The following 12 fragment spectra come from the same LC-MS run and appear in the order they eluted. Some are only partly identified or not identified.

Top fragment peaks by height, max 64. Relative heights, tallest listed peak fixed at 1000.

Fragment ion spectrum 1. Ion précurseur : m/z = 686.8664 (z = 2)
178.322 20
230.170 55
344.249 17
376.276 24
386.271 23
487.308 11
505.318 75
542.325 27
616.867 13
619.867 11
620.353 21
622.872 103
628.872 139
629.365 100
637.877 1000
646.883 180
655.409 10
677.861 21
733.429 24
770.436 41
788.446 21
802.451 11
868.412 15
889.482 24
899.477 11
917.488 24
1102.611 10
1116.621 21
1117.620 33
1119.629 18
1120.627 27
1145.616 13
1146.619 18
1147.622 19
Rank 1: [TMT6plex]-RSS[Phospho]LDEK[TMT6plex] 0.70 or [TMT6plex]-RS[Phospho]SLDEK[TMT6plex] 0.25
Same sequence; the site is what is uncertain.
Protein's organism: Mus musculus
Observed mass: 1371.718 Da
Identified fragments for the leading candidate:
376.276  y1
505.318  y2
733.429  y4
386.271  b1
868.412  b5
487.308  y2-H2O
802.451  y5-H3PO4
889.482  y6-H3PO4
542.325  b3-H3PO4
655.409  b4-H3PO4
770.436  b5-H3PO4
899.477  b6-H3PO4
637.877  parent-H3PO4^2+
677.861  parent-H2O^2+
230.170  tag ion

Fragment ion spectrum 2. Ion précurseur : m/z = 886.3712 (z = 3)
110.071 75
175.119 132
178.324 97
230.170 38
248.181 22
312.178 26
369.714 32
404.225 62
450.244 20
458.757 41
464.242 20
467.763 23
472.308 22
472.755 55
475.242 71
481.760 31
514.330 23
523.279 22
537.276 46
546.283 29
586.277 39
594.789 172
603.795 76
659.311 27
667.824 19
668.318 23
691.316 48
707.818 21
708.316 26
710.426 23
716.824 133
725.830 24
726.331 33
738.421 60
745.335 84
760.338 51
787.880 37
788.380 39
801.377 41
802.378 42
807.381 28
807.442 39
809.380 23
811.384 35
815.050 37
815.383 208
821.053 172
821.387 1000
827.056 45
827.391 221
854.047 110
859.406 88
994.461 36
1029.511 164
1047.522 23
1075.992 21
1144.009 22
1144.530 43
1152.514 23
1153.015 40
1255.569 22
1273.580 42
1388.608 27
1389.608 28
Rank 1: [TMT6plex]-QRSHS[Phospho]HEDEDGIVS[Phospho]SEYHR 0.90 or [TMT6plex]-QRSHS[Phospho]HEDEDGIVSS[Phospho]EYHR 0.05
Same sequence; the site is what is uncertain.
Protein's organism: Mus musculus
Observed mass: 2656.092 Da
Identified fragments for the leading candidate:
175.119  y1
312.178  y2
475.242  y3
691.316  y5
514.330  b2
738.421  b4
369.714  b4^2+
586.277  y4-H2O
760.338  y6-H3PO4
859.406  y7-H3PO4
1029.511  y9-H3PO4
1144.530  y10-H3PO4
1273.580  y11-H3PO4
1388.608  y12-H3PO4
807.442  b5-H3PO4
404.225  b5-H3PO4^2+
472.755  b6-H3PO4^2+
537.276  b7-H3PO4^2+
594.789  b8-H3PO4^2+
659.311  b9-H3PO4^2+
716.824  b10-H3PO4^2+
745.335  b11-H3PO4^2+
710.426  a4
110.071  imm. H
230.170  tag ion
1389.608  y12-H3PO4 13C

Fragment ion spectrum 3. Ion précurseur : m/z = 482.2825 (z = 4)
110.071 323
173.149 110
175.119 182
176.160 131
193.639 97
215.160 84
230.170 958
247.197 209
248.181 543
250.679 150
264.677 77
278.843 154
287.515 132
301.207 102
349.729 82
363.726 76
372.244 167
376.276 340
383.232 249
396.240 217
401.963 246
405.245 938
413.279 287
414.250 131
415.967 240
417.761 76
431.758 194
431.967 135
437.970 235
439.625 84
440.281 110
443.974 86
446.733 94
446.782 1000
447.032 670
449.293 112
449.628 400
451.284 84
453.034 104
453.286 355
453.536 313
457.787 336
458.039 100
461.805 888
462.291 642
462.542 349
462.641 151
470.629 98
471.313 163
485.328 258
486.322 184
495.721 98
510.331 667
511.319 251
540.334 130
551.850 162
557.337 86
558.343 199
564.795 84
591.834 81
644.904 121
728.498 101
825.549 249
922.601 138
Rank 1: [TMT6plex]-RAAPTT[Phospho]PPPPVK[TMT6plex]R 0.98
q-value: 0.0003
Protein's organism: Mus musculus
Observed mass: 1925.101 Da
Identified fragments:
175.119  y1
728.498  y4
825.549  y5
413.279  y5^2+
922.601  y6
461.805  y6^2+
510.331  y7^2+
193.639  b1^2+
264.677  b3^2+
363.726  b5^2+
551.850  y8-H3PO4^2+
591.834  y8-H2O^2+
440.281  b2-NH3
511.319  b3-NH3
405.245  b6-H3PO4^2+
457.787  parent-H3PO4^4+
230.170  tag ion
458.039  parent-H3PO4^4+ 13C

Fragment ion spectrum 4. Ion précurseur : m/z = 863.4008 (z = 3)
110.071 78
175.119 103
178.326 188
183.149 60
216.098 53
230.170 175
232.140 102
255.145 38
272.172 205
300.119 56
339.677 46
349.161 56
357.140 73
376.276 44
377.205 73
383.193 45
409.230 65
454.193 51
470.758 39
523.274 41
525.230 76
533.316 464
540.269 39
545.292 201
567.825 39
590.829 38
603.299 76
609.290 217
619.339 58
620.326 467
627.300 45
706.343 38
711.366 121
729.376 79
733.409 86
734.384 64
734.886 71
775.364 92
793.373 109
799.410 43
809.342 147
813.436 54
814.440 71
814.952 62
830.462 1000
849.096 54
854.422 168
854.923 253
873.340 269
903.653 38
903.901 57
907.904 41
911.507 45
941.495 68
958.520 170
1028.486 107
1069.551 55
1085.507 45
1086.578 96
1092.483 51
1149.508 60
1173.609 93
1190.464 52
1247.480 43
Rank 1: [TMT6plex]-M[Oxidation]YS[Phospho]PSPSDGPASQQPLPNHPR 0.65 or [TMT6plex]-M[Oxidation]YSPS[Phospho]PSDGPASQQPLPNHPR 0.30
Same sequence; the site is what is uncertain.
Protein's organism: Mus musculus
Observed mass: 2587.181 Da
Identified fragments for the leading candidate:
175.119  y1
272.172  y2
409.230  y3
523.274  y4
620.326  y5
733.409  y6
830.462  y7
958.520  y8
1086.578  y9
1173.609  y10
377.205  b1
540.269  b2
1190.464  b8
1247.480  b9
255.145  y2-NH3
603.299  y5-NH3
813.436  y7-NH3
941.495  y8-NH3
1069.551  y9-NH3
609.290  b3-H3PO4
706.343  b4-H3PO4
793.373  b5-H3PO4
873.340  b5-H2O
1092.483  b8-H3PO4
1149.508  b9-H3PO4
216.098  internal-SQ
300.119  internal-PSD
349.161  internal-PNH
357.140  internal-PSDG
454.193  internal-PSDGP
525.230  internal-PSDGPA
110.071  imm. H
230.170  tag ion

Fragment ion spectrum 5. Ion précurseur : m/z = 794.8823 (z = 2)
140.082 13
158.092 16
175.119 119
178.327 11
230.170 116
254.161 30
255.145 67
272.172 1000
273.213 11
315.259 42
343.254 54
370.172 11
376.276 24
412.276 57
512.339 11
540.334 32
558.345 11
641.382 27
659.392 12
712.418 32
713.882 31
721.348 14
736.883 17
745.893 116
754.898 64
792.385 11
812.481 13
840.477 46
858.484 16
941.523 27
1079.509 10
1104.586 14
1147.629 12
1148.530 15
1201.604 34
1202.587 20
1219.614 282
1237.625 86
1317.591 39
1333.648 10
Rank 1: [TMT6plex]-IS[Phospho]QTAQTYDPR 0.98
Protein's organism: Mus musculus
Observed mass: 1587.750 Da
Identified fragments:
175.119  y1
272.172  y2
1079.509  y9
343.254  b1
1317.591  b9
158.092  y1-NH3
254.161  y2-H2O
255.145  y2-NH3
370.172  y3-NH3
1148.530  y10-H3PO4
412.276  b2-H3PO4
540.334  b3-H3PO4
641.382  b4-H3PO4
721.348  b4-H2O
712.418  b5-H3PO4
792.385  b5-H2O
840.477  b6-H3PO4
941.523  b7-H3PO4
1104.586  b8-H3PO4
1219.614  b9-H3PO4
315.259  a1
745.893  parent-H3PO4^2+
230.170  tag ion

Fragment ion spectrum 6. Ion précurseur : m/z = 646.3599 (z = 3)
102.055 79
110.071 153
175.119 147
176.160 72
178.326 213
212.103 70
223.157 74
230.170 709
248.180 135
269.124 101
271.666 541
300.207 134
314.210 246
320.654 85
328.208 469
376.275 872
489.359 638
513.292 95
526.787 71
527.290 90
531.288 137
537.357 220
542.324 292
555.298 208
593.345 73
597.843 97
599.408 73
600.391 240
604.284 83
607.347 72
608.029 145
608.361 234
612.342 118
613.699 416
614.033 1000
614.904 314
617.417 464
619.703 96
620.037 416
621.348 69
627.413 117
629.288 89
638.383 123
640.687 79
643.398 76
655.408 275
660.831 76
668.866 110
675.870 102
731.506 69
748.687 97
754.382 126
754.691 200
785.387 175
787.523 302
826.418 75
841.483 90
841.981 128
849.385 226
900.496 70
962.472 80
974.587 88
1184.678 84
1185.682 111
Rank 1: [TMT6plex]-RSS[Phospho]LPNGEGLQLK[TMT6plex] 0.80 or [TMT6plex]-RS[Phospho]SLPNGEGLQLK[TMT6plex] 0.15
Same sequence; the site is what is uncertain.
Protein's organism: Mus musculus
Observed mass: 1936.058 Da
Identified fragments for the leading candidate:
376.275  y1
489.359  y2
617.417  y3
787.523  y5
1184.678  y9
320.654  b3^2+
604.284  b9^2+
660.831  b10^2+
599.408  y3-H2O
600.391  y3-NH3
542.324  b3-H3PO4
271.666  b3-H3PO4^2+
655.408  b4-H3PO4
328.208  b4-H3PO4^2+
526.787  b8-H3PO4^2+
555.298  b9-H3PO4^2+
675.870  b11-H3PO4^2+
613.699  parent-H3PO4^3+
640.687  parent-NH3^3+
212.103  internal-PN
269.124  internal-PNG
102.055  imm. E
230.170  tag ion
527.290  b8-H3PO4^2+ 13C
1185.682  y9 13C

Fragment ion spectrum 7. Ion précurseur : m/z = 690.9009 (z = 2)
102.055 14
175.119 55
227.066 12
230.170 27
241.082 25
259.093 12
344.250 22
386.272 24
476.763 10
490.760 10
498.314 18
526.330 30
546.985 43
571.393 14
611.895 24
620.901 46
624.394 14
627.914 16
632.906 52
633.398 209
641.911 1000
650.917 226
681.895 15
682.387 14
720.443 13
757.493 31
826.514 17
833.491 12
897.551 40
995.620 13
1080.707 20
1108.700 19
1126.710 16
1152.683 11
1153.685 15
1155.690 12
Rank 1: [TMT6plex]-RAS[Phospho]SVGILLR 0.95
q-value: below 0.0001
Protein's organism: Mus musculus
Observed mass: 1379.787 Da
Identified fragments:
175.119  y1
571.393  y5
757.493  y7
386.272  b1
490.760  b7^2+
826.514  y8-H3PO4
897.551  y9-H3PO4
526.330  b3-H3PO4
995.620  b8-H3PO4
498.314  b8-H3PO4^2+
1108.700  b9-H3PO4
641.911  parent-H3PO4^2+
681.895  parent-H2O^2+
682.387  parent-NH3^2+
230.170  tag ion

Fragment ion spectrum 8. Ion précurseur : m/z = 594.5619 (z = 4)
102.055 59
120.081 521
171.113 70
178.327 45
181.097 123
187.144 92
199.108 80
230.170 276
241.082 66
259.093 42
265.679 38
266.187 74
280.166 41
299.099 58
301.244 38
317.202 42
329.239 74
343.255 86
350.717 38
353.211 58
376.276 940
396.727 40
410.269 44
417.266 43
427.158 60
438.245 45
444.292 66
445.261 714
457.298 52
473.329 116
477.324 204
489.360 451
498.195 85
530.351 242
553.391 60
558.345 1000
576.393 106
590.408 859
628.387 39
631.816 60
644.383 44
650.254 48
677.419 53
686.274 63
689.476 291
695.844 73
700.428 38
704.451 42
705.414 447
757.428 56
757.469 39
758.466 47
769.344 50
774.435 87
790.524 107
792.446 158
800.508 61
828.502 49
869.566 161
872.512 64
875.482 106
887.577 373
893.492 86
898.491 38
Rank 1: [TMT6plex]-SQIFSTAS[Phospho]DNQPTVTIK[TMT6plex] 0.85 or [TMT6plex]-SQIFST[Phospho]ASDNQPTVTIK[TMT6plex] 0.15
Same sequence; the site is what is uncertain.
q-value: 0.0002
Protein's organism: Mus musculus
Observed mass: 2374.218 Da
Identified fragments for the leading candidate:
376.276  y1
489.360  y2
590.408  y3
689.476  y4
790.524  y5
887.577  y6
444.292  y6^2+
317.202  b1
445.261  b2
558.345  b3
705.414  b4
792.446  b5
893.492  b6
869.566  y6-H2O
774.435  b5-H2O
875.482  b6-H2O
417.266  a2
530.351  a3
677.419  a4
171.113  internal-PT-CO
181.097  internal-PT-H2O
199.108  internal-PT
120.081  imm. F
230.170  tag ion

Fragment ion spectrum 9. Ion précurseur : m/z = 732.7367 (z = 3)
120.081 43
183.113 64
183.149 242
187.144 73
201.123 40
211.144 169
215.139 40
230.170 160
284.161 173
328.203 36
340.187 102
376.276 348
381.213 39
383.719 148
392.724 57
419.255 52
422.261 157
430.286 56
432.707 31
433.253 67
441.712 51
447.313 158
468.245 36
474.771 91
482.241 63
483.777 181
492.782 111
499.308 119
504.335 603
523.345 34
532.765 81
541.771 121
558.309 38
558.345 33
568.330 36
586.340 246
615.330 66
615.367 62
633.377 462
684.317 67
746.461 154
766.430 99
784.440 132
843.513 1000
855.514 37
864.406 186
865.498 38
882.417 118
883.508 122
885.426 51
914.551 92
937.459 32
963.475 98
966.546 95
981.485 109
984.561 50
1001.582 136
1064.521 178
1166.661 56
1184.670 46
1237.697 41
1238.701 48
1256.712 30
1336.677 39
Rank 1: [TMT6plex]-SLSS[Phospho]PTVTLSAPLEGAK[TMT6plex] 0.55 or [TMT6plex]-SLS[Phospho]SPTVTLSAPLEGAK[TMT6plex] 0.40
Same sequence; the site is what is uncertain.
Protein's organism: Mus musculus
Observed mass: 2195.188 Da
Identified fragments for the leading candidate:
376.276  y1
447.313  y2
504.335  y3
633.377  y4
746.461  y5
843.513  y6
422.261  y6^2+
914.551  y7
1001.582  y8
430.286  b2
684.317  b4
882.417  b6
981.485  b7
615.367  y4-H2O
492.782  y8-NH3^2+
499.308  b3-H2O
586.340  b4-H3PO4
784.440  b6-H3PO4
864.406  b6-H2O
883.508  b7-H3PO4
963.475  b7-H2O
984.561  b8-H3PO4
1064.521  b8-H2O
1184.670  b10-H3PO4
183.113  internal-LS-H2O
183.149  internal-PL-CO
187.144  internal-TL-CO
201.123  internal-LS
211.144  internal-PL
215.139  internal-TL
340.187  internal-PLE
468.245  internal-PLEGA
230.170  tag ion

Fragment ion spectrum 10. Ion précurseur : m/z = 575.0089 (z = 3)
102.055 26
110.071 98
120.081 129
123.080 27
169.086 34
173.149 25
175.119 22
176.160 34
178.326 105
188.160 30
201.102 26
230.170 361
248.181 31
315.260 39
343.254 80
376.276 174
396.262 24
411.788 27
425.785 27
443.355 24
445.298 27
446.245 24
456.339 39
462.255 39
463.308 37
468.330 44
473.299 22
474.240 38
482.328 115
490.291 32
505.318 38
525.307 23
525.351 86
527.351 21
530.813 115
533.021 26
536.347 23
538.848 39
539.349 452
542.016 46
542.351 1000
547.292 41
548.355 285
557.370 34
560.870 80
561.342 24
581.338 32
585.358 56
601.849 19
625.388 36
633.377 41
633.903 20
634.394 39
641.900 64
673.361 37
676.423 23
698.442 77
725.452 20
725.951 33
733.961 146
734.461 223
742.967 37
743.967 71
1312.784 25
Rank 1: [TMT6plex]-LIGYFK[TMT6plex]S[Phospho]K[TMT6plex] 0.98
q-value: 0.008
Protein's organism: Mus musculus
Observed mass: 1722.005 Da
Identified fragments:
376.276  y1
343.254  b1
456.339  b2
676.423  b4
445.298  y2-H3PO4
585.358  y6-H3PO4^2+
641.900  y7-H3PO4^2+
625.388  b7-H3PO4^2+
315.260  a1
542.351  parent-H3PO4^3+
120.081  imm. F
230.170  tag ion

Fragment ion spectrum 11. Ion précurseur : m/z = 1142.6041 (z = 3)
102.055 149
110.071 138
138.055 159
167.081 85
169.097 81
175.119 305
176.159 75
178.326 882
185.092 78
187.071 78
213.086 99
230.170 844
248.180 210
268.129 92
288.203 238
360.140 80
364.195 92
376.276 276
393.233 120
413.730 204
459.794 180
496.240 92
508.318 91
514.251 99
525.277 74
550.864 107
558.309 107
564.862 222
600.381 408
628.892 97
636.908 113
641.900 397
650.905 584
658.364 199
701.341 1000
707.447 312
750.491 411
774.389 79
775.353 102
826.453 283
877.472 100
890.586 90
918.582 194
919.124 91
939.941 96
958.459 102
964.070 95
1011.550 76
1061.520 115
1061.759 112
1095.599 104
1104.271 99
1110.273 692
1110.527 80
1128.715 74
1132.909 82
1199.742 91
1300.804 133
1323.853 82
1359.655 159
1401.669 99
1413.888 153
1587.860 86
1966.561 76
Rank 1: [TMT6plex]-YK[TMT6plex]PAPLATLPSTLDPAEYDVS[Phospho]PETRR 0.90
Protein's organism: Mus musculus
Observed mass: 3424.790 Da
Identified fragments:
175.119  y1
658.364  y5
393.233  b1
750.491  b2
918.582  b4
459.794  b4^2+
508.318  b5^2+
1128.715  b6
564.862  b6^2+
600.381  b7^2+
1300.804  b8
650.905  b8^2+
1413.888  b9
707.447  b9^2+
964.070  b14^2+
364.195  y6-H3PO4^2+
826.453  y7-H3PO4
413.730  y7-H3PO4^2+
1401.669  y12-H3PO4
701.341  y12-H3PO4^2+
641.900  b8-H2O^2+
890.586  a4
167.081  internal-PS-H2O
169.097  internal-PA
185.092  internal-PS
213.086  internal-DP
514.251  internal-PSTLD
102.055  imm. E
230.170  tag ion

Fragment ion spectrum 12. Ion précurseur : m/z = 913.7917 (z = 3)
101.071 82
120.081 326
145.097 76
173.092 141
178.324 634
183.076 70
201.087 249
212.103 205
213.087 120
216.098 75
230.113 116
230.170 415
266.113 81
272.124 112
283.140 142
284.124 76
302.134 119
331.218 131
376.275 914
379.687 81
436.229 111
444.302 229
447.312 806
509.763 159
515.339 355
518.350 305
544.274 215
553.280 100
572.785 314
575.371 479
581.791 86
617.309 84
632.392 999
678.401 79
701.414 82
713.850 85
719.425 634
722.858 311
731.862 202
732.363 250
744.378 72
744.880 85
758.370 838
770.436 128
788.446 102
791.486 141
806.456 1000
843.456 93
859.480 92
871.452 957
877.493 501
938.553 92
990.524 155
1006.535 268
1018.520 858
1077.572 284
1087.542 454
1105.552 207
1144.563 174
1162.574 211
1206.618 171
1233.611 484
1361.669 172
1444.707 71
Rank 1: [TMT6plex]-TLAY[Phospho]LFSGAQTAEAEASSGGAAK[TMT6plex] 0.99
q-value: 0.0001
Protein's organism: Mus musculus
Observed mass: 2738.353 Da
Identified fragments:
376.275  y1
447.312  y2
518.350  y3
575.371  y4
632.392  y5
719.425  y6
806.456  y7
877.493  y8
1006.535  y9
1077.572  y10
1206.618  y11
331.218  b1
444.302  b2
515.339  b3
758.370  b4
871.452  b5
1018.520  b6
1105.552  b7
1162.574  b8
1233.611  b9
1361.669  b10
701.414  y6-H2O
788.446  y7-H2O
859.480  y8-H2O
744.880  y14-H2O^2+
1087.542  b7-H2O
1144.563  b8-H2O
1444.707  b11-H2O
843.456  a5
990.524  a6
145.097  internal-TA-CO
173.092  internal-TA
183.076  internal-AE-H2O
201.087  internal-AE
212.103  internal-QT-H2O
216.098  internal-SGA
230.113  internal-QT
272.124  internal-AEA
284.124  internal-TAE-H2O
302.134  internal-TAE
101.071  imm. Q
120.081  imm. F
230.170  tag ion

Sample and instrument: The analysed material came from Mus musculus. enzyme=trypsin. Spectra were acquired on Orbitrap Fusion Lumos.